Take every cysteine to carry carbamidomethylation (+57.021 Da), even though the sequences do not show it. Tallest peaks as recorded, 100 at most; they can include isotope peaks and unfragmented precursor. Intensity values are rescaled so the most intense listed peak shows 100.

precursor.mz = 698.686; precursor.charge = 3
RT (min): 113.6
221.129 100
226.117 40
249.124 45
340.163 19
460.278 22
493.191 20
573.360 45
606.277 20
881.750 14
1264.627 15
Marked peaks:
221.13 a2
573.36 y5
249.12 b2
226.12 internal PQ
460.28 y4
493.19 b4
606.28 b5
340.16 internal PQN
Peptide: TFEDLPQNAQDYVLALEK
Confidence: 90%
Lower-ranked matches: nothing close
PTMs: none
Formula: C94H144N22O32
Calculated mass: 2093.0317 Da
Share of listed intensity explained: 91%
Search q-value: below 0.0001
Order not shown by the fragments: T1-F2, E3-D4, P6-V13, A15-K18

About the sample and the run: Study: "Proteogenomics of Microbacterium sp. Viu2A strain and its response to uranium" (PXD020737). The sample was taken from Microbacterium sp. Proteins separated briefly by SDS-PAGE, excised as polyacrylamide bands, trypsin-digested; peptides analysed by nanoLC-MS/MS on a Q Exactive HF with a 180-min gradient. Recorded for this sample: strain: Viu2A. Protease for the digest: trypsin. Which instrument? Q Exactive HF.